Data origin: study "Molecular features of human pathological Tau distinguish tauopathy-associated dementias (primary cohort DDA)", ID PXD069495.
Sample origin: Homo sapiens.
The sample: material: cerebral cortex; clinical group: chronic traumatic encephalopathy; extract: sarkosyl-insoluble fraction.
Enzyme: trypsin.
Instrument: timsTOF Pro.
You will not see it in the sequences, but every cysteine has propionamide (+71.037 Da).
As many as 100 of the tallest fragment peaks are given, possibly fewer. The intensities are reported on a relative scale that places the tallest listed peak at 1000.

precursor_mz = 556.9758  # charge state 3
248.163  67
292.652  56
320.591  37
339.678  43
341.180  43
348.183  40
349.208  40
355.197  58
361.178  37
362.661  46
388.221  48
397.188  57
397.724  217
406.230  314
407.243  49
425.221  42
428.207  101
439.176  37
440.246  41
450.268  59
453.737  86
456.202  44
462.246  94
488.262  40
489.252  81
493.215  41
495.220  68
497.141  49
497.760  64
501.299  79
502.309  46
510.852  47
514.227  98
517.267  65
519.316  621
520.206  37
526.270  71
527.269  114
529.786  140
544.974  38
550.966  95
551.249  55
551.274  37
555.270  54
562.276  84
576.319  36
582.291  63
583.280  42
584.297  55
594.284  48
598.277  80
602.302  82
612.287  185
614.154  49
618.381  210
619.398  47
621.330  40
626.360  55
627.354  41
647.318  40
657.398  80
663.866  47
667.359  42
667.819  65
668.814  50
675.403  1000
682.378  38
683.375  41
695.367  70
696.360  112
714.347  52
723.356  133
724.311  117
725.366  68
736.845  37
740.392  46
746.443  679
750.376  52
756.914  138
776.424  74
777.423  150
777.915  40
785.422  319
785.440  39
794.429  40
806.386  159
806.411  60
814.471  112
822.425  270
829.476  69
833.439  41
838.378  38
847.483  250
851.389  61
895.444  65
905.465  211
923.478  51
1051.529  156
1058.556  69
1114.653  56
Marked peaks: y2 +TK (248.163), y3 +T (349.208), y4 +G (406.230), y5 +I (519.316), y6 +V (618.381), y7 +G (675.403), y8 +A (746.443), y9 +T (847.483), y12 +GPL (1114.653), y13^2+ +H (626.360), y14^2+ +N (683.375), y15^2+ +F (756.914), y16^2+ +G (785.422), b5 (555.270), b6 +G (612.287), b8 +PL (822.425), b9 +T (923.478), b9^2+ (462.246), b10^2+ +A (497.760), b11 +G (1051.529), b11^2+ (526.270), y4-H2O (388.221), y5-H2O (501.299), y7-H2O (657.398), y9-H2O (829.476), y16-H2O^2+ (776.424), b6-H2O (594.284), b9-H2O (905.465), b10-NH3^2+ (489.252), b11-H2O^2+ (517.267), a6 (584.297), a8 (794.429), prec-H2O^3+ (550.966), GFNH internal (456.202)
Rank 1: VGFNHGPLTAGVIGTTK, probability 0.99
Mods: none | Chemical formula: C75H121N21O22 | Calculated mass: 1667.8995 Da | Precursor mass error: +3.6 ppm | Intensity explained: 58% | Species: Homo sapiens | Order not shown by the fragments: P7-L8, T16-K17